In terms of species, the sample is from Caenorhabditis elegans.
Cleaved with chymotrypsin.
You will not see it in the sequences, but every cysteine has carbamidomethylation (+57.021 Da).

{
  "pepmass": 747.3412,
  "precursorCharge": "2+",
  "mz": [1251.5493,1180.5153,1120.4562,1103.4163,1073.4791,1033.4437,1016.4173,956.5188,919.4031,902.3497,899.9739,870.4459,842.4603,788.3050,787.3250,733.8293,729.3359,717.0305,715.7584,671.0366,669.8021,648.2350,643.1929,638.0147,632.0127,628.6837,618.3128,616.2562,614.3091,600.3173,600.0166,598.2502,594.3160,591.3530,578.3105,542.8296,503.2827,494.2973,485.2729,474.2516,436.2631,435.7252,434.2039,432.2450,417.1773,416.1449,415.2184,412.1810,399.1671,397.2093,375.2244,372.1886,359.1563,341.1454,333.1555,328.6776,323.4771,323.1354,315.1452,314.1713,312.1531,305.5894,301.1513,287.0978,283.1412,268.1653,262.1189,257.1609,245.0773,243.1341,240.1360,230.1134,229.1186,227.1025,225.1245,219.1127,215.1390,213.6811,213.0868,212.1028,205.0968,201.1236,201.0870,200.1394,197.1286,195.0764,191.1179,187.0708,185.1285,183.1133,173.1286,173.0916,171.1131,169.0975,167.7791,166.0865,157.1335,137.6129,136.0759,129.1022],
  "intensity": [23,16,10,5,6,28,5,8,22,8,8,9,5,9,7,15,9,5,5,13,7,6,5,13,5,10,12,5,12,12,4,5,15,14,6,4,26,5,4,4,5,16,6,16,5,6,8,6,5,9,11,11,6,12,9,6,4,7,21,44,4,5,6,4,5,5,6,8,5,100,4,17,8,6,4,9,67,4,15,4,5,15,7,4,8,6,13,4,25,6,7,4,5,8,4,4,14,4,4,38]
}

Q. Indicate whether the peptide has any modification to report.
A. No, none.

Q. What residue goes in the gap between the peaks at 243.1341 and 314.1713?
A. The step is 71.0372; alanine (A) has residue mass 71.0371 and matches it.

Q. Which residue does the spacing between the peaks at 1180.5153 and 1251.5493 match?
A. A residue mass of 71.0371, that of alanine (A), matches the observed gap of 71.0340.

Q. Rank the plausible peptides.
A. LEAFNGDEDAGKDL [secure]

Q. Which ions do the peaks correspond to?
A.
215.1390  a2
225.1245  b2-H2O
229.1186  y2-H2O
243.1341  b2
257.1609  int AGK
287.0978  int NGD
301.1513  int GKD
314.1713  b3
333.1555  int AFN
372.1886  int DAGK
375.2244  y3
415.2184  y4-NH3
416.1449  int NGDE
432.2450  y4
485.2729  y5-H2O
503.2827  y5
618.3128  y6
729.3359  y7-H2O
919.4031  y9
1016.4173  y10-NH3
1033.4437  y10
1180.5153  y11
1251.5493  y12

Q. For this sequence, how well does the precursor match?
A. The m/z should be 747.3414 in theory, so the error is -0.2 ppm.